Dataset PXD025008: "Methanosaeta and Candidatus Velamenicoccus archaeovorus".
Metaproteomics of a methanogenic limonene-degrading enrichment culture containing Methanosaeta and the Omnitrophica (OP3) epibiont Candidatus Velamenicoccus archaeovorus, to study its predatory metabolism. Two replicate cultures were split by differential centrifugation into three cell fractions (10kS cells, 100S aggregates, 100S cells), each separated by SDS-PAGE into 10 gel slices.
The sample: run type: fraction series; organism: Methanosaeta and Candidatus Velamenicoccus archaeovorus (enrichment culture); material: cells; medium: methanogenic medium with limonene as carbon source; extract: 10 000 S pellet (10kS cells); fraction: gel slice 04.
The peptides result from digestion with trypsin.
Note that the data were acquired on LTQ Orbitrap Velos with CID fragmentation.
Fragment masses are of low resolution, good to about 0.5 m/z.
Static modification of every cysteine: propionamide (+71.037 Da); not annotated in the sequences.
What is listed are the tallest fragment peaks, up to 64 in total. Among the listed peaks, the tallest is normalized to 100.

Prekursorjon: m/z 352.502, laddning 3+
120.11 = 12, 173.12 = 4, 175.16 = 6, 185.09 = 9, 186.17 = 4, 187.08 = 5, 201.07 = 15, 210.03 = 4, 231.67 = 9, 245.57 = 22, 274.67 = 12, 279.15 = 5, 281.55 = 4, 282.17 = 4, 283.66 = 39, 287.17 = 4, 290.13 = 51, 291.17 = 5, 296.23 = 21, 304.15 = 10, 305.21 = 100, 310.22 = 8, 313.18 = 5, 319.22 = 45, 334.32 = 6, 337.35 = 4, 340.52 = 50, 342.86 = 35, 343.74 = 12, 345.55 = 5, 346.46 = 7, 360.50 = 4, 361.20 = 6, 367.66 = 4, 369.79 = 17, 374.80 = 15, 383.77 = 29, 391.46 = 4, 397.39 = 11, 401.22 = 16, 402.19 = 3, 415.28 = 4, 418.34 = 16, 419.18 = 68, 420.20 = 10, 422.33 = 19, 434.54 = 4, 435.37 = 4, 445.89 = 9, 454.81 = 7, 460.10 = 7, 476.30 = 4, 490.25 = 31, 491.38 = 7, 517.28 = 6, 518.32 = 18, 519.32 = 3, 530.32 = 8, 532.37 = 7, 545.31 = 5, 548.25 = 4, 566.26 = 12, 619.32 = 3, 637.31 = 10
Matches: {"FRGEFEDR": 0.99}
Elemental formula: C46H66N14O15 | Intensity explained: 48% | Precursor neutral mass: 1054.484 Da
Ion assignments: 120.11 = imm F, 175.16 = y(1), 245.57 = b(4)^2+, 274.67 = y(4)-H2O^2+, 283.66 = y(4)^2+, 287.17 = b(2)-NH3, 290.13 = y(2), 304.15 = b(2), 310.22 = b(5)-H2O^2+, 319.22 = b(5)^2+, 361.20 = b(3), 374.80 = b(6)-H2O^2+, 383.77 = b(6)^2+, 401.22 = y(3)-H2O, 419.18 = y(3), 420.20 = y(3) iso1, 445.89 = y(7)-H2O^2+, 454.81 = y(7)^2+, 490.25 = b(4), 491.38 = b(4) iso1, 566.26 = y(4), 619.32 = b(5)-H2O, 637.31 = b(5)